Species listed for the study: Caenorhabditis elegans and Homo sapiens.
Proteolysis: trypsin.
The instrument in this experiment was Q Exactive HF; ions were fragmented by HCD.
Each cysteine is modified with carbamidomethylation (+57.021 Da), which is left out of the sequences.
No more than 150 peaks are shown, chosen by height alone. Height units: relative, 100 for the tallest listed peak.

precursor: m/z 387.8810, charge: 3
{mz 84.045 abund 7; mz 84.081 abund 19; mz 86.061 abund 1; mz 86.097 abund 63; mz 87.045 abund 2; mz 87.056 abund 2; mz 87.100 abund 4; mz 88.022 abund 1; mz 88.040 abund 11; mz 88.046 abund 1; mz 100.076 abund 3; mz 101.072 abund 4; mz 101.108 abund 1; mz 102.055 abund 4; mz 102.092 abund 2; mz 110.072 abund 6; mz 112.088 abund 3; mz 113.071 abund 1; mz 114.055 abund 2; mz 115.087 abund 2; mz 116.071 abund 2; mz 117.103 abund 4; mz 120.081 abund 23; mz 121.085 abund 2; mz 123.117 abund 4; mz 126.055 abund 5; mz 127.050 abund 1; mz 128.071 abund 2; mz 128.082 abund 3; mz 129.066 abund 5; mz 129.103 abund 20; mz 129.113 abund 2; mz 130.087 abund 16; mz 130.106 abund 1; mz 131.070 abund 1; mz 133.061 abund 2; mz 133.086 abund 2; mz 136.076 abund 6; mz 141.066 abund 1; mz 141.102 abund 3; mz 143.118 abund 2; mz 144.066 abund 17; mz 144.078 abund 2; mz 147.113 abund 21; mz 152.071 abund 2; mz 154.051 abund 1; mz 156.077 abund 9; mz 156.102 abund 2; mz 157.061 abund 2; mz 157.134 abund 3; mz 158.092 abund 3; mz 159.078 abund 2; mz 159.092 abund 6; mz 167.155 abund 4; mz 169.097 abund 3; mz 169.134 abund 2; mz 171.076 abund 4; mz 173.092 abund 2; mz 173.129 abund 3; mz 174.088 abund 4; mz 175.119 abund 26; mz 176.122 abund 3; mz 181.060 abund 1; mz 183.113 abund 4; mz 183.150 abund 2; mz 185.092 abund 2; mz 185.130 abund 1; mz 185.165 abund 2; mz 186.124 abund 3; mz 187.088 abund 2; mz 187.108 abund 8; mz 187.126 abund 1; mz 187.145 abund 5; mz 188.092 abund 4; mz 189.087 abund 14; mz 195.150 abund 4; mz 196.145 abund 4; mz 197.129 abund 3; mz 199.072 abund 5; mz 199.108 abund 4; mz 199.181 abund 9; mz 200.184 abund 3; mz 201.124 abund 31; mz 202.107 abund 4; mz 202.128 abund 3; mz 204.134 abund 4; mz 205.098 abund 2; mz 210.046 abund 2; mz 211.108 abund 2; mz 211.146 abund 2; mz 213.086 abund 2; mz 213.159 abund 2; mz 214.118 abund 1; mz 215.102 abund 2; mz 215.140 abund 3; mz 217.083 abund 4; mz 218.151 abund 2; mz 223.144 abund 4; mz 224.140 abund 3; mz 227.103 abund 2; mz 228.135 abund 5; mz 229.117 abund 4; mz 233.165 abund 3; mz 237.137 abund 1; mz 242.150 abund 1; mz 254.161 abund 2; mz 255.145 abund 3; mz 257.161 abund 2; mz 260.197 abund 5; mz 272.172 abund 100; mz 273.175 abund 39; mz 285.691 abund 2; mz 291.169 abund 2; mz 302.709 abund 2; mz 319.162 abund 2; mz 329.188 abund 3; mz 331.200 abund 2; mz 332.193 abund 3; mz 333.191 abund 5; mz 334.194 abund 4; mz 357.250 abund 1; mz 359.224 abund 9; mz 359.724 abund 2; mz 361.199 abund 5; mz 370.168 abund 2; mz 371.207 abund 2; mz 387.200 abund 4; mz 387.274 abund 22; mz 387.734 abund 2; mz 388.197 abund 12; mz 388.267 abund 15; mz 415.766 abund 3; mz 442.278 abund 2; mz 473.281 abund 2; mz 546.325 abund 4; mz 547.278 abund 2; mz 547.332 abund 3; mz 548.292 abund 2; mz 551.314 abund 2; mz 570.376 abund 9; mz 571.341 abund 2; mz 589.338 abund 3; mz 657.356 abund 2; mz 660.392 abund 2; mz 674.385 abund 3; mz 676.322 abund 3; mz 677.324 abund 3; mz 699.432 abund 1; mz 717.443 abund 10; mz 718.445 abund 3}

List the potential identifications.
DTDLFGRPLK
Conf.: 0.99

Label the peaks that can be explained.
{"147.11": "y1", "260.20": "y2", "357.25": "y3", "570.38": "y5", "285.69": "y5++", "717.44": "y6", "359.22": "y6++", "415.77": "y7++", "473.28": "y8++", "217.08": "b2", "129.10": "y1-H2O", "130.09": "y1-NH3", "199.07": "b2-H2O", "88.04": "a1", "189.09": "a2", "361.20": "FGR internal", "84.08": "Imm-K-NH3", "86.10": "Imm-L/I", "101.11": "Imm-K", "112.09": "Imm-R-NH3", "120.08": "Imm-F", "129.11": "Imm-R", "87.10": "Imm-L/I iso1", "121.09": "Imm-F iso1", "130.11": "y1-H2O iso1", "359.72": "y6++ iso1", "718.45": "y6 iso1"}